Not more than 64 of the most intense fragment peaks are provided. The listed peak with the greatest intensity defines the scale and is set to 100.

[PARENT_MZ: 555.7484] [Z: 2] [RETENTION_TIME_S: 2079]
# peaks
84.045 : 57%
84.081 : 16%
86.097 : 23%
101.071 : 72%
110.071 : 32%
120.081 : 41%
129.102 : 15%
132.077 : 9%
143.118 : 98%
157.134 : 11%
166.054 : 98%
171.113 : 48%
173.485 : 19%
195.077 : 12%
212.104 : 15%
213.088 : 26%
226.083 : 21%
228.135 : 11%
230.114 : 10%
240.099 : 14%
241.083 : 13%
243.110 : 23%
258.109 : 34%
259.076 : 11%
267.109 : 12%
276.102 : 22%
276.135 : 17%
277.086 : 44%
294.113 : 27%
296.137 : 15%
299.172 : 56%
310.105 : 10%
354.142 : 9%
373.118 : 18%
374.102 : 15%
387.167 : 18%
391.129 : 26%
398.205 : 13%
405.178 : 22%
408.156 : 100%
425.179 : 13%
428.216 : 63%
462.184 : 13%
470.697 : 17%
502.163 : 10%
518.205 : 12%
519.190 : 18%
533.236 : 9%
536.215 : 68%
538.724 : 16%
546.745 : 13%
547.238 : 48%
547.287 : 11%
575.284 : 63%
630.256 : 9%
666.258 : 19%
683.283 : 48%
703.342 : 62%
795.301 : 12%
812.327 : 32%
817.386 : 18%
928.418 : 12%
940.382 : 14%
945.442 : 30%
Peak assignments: y1 (166.05); y2 (294.11); y3 (408.16); y4 (536.22); y5 (683.28); y6 (812.33); y7 (940.38); b2 (171.11); b3 (299.17); b4 (428.22); b5 (575.28); b6 (703.34); b7 (817.39); b8 (945.44); y2-CH4SO (230.11); y2-H2O (276.10); y2-NH3 (277.09); y3-NH3 (391.13); y4-H2O (518.21); y4-NH3 (519.19); y5-NH3 (666.26); y6-NH3 (795.30); b8-NH3 (928.42); a2 (143.12); a5 (547.29); prec-H2O++ (546.75); prec-NH3++ (547.24); int. VQ (228.14); int. QE-H2O (240.10); int. QN (243.11); int. QE (258.11); int. FQ (276.14); int. QEF-H2O (387.17); int. QEF (405.18); int. QEFQ (533.24); imm. E-H2O (84.05); imm. Q (101.07); imm. F (120.08)
Best match: AVQEFQNQM(+15.99) - secure, 99%
Molecular formula: C46H71N13O17S | Calculated mass: 1109.4812 Da | Share of listed intensity explained: 78% | Cleavages seen: 7 of 8 | From protein: Torsin-1A-interacting protein 1 (TOR1AIP1, Q5JTV8) | Species: Homo sapiens | Residues whose order the peaks leave open: A1-V2

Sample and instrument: The sample derives from Homo sapiens. Sample conditions: run type: fraction series; strain: SK-N-MC expressing HLA-A*02:01; material: cells; health: Ewing sarcoma; treatment: interferon gamma; dose: 100 IU/mL; time: 24 h; extract: HLA class I peptides (bb7.2 immunoprecipitation); fraction: 3. Peptides analyzed as is, no protease digest. The fragmentation method was HCD, and the measurements were made on Orbitrap Fusion.